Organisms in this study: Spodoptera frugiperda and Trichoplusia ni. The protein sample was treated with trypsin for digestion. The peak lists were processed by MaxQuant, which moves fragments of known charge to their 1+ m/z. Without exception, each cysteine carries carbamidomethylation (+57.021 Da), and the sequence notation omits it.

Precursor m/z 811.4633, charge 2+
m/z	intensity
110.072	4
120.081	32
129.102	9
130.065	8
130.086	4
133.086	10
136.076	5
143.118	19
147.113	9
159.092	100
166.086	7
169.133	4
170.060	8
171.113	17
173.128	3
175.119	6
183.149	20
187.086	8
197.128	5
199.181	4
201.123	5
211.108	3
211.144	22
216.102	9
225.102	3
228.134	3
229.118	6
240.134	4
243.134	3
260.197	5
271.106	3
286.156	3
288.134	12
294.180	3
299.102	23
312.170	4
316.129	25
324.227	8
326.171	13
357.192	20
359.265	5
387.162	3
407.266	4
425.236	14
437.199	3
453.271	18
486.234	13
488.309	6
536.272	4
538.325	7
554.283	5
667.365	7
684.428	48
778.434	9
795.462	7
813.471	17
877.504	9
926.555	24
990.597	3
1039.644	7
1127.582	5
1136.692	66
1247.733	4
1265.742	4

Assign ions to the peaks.
147.113 (y1), 260.197 (y2), 359.265 (y3), 488.309 (y4), 684.428 (y6), 813.471 (y7), 926.555 (y8), 1039.644 (y9), 1136.692 (y10), 1265.742 (y11), 171.113 (b2), 357.192 (b3), 486.234 (b4), 129.102 (y1-18), 130.086 (y1-17), 795.462 (y7-18), 1247.733 (y11-18), 143.118 (a2), 169.133 (internal PV-28), 183.149 (internal PL-28), 197.128 (internal PV), 201.123 (internal VE-28), 211.108 (internal VE-18), 211.144 (internal PL), 229.118 (internal VE), 243.134 (internal IE), 286.156 (internal VW), 288.134 (internal WE-28), 316.129 (internal WE), 324.227 (internal PLI), 326.171 (internal EPV), 453.271 (internal EPLI), 538.325 (internal PVEVL), 159.092 (W immonium)

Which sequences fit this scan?
1) AVWEPLIEPVEVLK (confidence 0.99)